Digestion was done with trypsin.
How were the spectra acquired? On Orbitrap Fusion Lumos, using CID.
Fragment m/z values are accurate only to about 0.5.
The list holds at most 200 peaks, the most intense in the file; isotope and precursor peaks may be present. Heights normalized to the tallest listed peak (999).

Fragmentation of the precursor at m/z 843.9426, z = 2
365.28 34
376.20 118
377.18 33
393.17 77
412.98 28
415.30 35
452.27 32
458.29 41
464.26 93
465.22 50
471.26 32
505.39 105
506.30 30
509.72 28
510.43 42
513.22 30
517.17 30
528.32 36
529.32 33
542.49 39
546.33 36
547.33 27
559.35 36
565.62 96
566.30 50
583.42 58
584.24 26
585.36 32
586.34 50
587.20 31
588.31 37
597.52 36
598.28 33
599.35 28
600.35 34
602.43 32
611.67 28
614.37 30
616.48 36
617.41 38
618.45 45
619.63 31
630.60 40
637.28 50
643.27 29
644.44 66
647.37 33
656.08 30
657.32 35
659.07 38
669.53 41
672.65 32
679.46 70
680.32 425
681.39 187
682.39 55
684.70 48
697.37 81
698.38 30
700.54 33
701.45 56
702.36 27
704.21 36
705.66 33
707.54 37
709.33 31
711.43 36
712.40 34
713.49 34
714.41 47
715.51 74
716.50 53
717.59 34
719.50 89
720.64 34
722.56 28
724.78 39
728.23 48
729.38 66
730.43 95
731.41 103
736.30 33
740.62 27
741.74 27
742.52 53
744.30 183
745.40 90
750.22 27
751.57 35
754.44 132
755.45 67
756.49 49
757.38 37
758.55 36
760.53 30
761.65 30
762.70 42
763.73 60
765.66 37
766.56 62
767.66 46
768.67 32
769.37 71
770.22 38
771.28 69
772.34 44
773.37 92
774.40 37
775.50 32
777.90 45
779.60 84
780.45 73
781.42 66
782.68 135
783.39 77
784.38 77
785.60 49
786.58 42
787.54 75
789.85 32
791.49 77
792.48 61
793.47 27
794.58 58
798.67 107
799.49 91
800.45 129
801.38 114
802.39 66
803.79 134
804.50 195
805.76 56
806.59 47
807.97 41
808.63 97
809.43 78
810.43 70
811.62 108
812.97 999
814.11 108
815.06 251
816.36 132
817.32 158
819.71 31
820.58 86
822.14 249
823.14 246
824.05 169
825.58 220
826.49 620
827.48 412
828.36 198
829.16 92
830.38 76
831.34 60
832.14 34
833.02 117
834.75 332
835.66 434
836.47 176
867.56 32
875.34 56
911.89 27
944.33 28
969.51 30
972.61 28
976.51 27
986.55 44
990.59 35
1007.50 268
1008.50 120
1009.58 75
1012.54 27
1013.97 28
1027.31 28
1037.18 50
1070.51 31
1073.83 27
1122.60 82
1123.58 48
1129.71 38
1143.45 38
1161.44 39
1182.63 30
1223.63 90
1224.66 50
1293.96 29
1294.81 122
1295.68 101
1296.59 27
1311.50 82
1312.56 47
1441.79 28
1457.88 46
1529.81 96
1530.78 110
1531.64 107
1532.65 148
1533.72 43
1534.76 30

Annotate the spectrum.
376.20 → y1
505.39 → y2
618.45 → y3
719.50 → y4
1007.50 → y6
1122.60 → y7
1223.63 → y8
1294.81 → y9
393.17 → b1
464.26 → b2
680.32 → b4
1182.63 → b8
1311.50 → b9
365.28 → a1
834.75 → parent-H2O²⁺
377.18 → y1+i
506.30 → y2+i
681.39 → b4+i
720.64 → y4+i
1008.50 → y6+i
1123.58 → y7+i
1224.66 → y8+i
1295.68 → y9+i
1312.56 → b9+i

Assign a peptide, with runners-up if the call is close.
[TMT6plex]-YATDC[Carbamidomethyl]QTIEK[TMT6plex]
Probability: 0.99